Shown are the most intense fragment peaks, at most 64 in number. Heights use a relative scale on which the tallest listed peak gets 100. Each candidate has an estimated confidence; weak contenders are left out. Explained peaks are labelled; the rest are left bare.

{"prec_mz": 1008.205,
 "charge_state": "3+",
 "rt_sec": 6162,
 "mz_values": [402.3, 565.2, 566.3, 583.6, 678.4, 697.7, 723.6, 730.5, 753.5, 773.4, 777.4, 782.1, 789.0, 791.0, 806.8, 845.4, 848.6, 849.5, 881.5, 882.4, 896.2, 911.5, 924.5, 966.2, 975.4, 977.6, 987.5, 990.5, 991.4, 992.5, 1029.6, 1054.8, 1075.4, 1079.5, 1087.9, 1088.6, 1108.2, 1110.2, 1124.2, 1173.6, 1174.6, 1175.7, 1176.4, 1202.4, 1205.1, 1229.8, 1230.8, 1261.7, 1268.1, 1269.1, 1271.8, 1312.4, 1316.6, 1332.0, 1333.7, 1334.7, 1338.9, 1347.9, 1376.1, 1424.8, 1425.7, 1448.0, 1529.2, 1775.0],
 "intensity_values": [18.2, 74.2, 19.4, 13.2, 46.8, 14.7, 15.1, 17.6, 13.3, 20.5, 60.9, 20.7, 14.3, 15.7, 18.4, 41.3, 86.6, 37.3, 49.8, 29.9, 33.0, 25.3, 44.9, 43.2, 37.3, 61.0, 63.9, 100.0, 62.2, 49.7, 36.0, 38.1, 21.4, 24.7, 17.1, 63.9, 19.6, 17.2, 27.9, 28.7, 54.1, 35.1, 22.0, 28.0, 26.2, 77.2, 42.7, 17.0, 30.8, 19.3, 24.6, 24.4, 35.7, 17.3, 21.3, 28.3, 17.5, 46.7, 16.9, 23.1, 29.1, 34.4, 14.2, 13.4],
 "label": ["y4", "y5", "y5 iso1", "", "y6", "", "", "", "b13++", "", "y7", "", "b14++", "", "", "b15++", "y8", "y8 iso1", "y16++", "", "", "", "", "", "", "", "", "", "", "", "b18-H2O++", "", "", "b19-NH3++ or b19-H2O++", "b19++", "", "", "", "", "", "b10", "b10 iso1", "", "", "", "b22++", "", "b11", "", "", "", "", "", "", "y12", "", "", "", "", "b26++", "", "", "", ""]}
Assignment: LTELLKQGQYSPM(+15.99)AIEEQVAVIYAGVR (0.99)
PTMs: oxidation on M13 | Monoisotopic mass: 3021.5845 Da | Cleavages seen: 11 of 26 | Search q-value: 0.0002 | Observed mass: 3021.593 Da | Stretches of unproven order: L1-Y10, P12-M13, E16-V19, A24-V26

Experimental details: The proteins underwent trypsin digestion. The fragment scans are low resolution (about ±0.5 m/z).